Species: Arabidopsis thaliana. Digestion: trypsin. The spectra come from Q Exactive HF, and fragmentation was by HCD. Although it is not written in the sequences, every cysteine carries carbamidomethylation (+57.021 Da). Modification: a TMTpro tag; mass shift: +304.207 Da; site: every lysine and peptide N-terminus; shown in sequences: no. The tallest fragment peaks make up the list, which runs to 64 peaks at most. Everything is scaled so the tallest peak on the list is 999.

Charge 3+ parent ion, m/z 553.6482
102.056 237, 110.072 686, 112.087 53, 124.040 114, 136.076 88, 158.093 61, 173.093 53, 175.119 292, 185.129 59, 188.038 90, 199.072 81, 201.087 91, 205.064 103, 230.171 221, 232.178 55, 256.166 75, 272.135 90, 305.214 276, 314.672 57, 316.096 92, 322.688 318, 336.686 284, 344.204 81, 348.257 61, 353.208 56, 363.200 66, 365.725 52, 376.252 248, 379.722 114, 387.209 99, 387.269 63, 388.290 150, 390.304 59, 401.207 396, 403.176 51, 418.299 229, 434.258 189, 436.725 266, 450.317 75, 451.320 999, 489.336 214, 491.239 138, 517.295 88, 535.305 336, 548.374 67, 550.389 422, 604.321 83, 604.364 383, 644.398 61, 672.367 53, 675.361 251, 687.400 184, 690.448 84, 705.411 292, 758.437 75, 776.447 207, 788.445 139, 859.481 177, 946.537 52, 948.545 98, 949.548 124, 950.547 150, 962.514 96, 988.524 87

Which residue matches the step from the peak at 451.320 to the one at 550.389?
The residue matching the gap of 99.069 is valine (V), residue mass 99.068.

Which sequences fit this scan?
- AIDTAEGM[+15.9949]VK - 99%

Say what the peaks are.
imm E 102.056; whole tag 305.214; a1 348.257; b1 376.252; int. IDTA 401.207; y1 451.320; b2 489.336; y2 550.389; b3 604.364; b4-18 687.400; y4-64 690.448; b4 705.411; b5-18 758.437; b5 776.447; b7 962.514
Probable second peptide in the scan: ETHEAIAIAMNR [z=3] - y1 175.119; y4 491.239; b2 535.305; y5 604.321; b3 672.367; y6 675.361; y7 788.445; y8 859.481; y9 988.524